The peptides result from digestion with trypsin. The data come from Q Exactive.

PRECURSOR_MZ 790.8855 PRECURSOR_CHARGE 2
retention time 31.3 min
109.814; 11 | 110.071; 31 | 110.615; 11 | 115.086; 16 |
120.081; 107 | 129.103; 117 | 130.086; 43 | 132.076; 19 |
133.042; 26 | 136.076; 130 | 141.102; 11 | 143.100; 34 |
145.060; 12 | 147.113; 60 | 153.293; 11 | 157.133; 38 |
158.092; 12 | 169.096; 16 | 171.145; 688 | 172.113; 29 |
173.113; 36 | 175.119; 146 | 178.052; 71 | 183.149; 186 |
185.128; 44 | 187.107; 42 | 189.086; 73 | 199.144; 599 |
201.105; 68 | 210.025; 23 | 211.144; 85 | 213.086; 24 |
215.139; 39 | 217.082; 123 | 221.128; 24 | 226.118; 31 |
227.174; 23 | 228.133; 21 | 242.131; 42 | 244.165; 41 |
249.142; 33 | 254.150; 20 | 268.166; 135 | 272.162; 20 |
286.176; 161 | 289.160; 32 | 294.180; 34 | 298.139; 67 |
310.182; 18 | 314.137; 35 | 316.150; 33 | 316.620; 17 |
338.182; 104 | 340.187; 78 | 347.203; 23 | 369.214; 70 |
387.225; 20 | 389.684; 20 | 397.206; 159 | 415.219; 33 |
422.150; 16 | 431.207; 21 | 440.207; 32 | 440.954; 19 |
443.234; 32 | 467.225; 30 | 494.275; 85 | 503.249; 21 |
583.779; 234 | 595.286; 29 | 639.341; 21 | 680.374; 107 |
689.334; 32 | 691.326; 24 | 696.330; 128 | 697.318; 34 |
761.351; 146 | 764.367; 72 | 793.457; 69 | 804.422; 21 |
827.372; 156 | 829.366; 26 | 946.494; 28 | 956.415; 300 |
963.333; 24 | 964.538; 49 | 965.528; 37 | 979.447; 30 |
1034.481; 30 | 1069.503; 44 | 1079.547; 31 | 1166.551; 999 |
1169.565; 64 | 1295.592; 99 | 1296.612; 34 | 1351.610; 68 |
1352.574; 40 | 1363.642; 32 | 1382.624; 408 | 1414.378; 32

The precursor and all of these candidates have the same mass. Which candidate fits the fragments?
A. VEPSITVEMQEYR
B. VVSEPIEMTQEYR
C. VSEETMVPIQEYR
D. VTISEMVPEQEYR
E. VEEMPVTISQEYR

Chosen: B (VVSEPIEMTQEYR).

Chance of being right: 99%
Labelled peaks: 175.119 y1, 338.182 y2, 467.225 y3, 595.286 y4, 696.330 y5, 827.372 y6, 956.415 y7, 1069.503 y8, 1166.551 y9, 583.779 y9^2, 1295.592 y10, 1382.624 y11, 199.144 b2, 286.176 b3, 415.219 b4, 158.092 y1-NH3, 268.166 b3-H2O, 397.206 b4-H2O, 387.225 a4, 169.096 int. VS-H2O, 183.149 int. PI-CO, 187.107 int. VS, 189.086 int. SE-CO, 211.144 int. PI, 217.082 int. SE, 298.139 int. VSE-H2O, 314.137 int. SEP, 316.150 int. VSE, 340.187 int. EPI, 136.076 Y immonium